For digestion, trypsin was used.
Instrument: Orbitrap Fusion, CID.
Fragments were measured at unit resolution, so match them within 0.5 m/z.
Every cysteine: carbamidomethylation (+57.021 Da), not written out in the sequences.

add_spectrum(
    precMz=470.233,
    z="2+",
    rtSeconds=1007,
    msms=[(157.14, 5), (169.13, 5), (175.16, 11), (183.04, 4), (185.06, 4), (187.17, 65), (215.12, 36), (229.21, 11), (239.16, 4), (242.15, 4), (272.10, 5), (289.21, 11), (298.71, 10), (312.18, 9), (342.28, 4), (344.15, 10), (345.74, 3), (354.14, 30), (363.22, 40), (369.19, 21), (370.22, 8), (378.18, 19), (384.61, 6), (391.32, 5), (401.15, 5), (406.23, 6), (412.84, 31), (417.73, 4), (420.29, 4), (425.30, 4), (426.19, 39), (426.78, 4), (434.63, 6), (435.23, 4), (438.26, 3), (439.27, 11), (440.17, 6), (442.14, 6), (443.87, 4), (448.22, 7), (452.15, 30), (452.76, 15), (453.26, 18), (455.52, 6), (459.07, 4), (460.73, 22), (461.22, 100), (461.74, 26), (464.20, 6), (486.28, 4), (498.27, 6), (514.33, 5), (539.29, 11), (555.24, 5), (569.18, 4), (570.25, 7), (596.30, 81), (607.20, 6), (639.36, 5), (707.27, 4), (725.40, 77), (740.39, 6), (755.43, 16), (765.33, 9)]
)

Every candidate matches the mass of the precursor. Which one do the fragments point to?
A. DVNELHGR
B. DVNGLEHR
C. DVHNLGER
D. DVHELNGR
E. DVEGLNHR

E = DVEGLNHR. Matched fragment ions of the b and y series: 7 for A, 7 for B, 6 for C, 8 for D and 14 for E.

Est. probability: 0.99
Peak annotations:
- y1-H2O, 157.14
- y1, 175.16
- a2, 187.17
- b2, 215.12
- y5++, 298.71
- y2, 312.18
- b3, 344.15
- y6++, 363.22
- b4, 401.15
- y7++, 412.84
- y3, 426.19
- prec-H2O++, 461.22
- a5, 486.28
- b5, 514.33
- y4, 539.29
- y5, 596.30
- y6-H2O, 707.27
- y6, 725.40
- b7, 765.33